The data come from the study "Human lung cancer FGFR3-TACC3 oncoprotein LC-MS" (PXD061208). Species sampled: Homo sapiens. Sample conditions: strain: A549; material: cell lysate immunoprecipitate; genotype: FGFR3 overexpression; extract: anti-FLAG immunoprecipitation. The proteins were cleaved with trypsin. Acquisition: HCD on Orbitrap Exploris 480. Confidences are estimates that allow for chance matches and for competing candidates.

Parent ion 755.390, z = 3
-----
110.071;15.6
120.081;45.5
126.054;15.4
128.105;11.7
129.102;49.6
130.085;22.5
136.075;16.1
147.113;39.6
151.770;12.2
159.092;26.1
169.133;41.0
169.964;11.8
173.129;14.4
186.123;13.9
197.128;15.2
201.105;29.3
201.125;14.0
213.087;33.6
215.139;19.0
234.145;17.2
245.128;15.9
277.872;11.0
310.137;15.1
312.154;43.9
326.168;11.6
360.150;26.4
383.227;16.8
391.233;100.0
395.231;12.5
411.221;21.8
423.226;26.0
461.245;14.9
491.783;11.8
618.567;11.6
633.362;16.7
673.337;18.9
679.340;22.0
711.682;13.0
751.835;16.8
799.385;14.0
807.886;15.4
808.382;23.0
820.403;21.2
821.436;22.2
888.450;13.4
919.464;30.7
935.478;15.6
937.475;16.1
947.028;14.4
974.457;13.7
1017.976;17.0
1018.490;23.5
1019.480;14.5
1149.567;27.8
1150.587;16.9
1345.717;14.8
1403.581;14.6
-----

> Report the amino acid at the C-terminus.
K = lysine.

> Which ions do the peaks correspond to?
Imm-F at 120.081, y1-H2O at 129.102, y1-NH3 at 130.085, y1 at 147.113, b2 at 186.123, internal PVD at 312.154, y3 at 391.233, y7++ at 411.221, b4 at 461.245, b6 at 673.337, b7 at 820.403, y7 at 821.436, b8 at 919.464, y8 at 935.478, b17++ at 937.475, y10 at 1149.567, y12 at 1345.717

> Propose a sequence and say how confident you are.
GKQFPDFVPVDVNTDTIPFK
Estimated probability: 0.99
Other candidates: none

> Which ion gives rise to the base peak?
That's y3 at m/z 391.233, in other words the last 3 residues (PFK), charge 1+.

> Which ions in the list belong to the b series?
b2, b4, b6, b7, b8 and b17.